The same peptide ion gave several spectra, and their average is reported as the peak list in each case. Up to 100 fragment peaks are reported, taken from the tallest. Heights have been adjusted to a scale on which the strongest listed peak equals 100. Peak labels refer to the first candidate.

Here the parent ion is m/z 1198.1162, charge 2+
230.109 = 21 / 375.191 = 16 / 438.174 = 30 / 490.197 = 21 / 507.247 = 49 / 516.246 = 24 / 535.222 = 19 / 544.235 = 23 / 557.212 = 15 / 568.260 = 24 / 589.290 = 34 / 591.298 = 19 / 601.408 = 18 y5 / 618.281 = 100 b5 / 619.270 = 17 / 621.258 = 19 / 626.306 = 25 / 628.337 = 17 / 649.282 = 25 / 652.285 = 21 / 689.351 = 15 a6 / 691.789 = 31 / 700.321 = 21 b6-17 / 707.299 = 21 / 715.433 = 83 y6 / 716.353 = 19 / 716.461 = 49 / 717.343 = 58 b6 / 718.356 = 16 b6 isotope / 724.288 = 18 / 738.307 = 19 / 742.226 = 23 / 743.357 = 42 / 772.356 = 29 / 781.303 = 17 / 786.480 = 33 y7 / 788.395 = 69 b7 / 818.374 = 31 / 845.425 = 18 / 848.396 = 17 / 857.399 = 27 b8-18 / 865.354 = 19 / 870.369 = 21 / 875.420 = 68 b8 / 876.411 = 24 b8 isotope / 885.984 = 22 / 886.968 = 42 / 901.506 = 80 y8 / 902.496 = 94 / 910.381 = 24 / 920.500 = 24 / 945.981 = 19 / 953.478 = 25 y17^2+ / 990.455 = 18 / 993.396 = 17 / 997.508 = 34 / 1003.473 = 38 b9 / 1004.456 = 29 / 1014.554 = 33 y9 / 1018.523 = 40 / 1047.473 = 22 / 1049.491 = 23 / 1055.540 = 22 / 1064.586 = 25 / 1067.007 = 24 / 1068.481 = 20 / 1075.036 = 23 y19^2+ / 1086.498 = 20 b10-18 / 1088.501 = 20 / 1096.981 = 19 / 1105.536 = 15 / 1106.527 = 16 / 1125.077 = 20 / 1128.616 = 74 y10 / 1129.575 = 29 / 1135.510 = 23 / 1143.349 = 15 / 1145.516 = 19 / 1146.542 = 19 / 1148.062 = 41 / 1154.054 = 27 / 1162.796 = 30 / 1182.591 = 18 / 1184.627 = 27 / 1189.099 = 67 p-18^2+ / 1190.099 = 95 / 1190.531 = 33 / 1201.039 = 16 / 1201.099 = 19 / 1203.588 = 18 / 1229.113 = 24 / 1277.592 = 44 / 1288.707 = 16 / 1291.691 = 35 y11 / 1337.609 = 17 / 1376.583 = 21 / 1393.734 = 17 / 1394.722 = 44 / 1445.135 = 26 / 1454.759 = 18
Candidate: FVNEQVASQTYNLDANLSLLR (0.99)
PTMs: none; Chemical formula: C105H167N29O35; Explained intensity: 31%

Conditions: Sample origin: Zea mays. The fragmentation method was CID.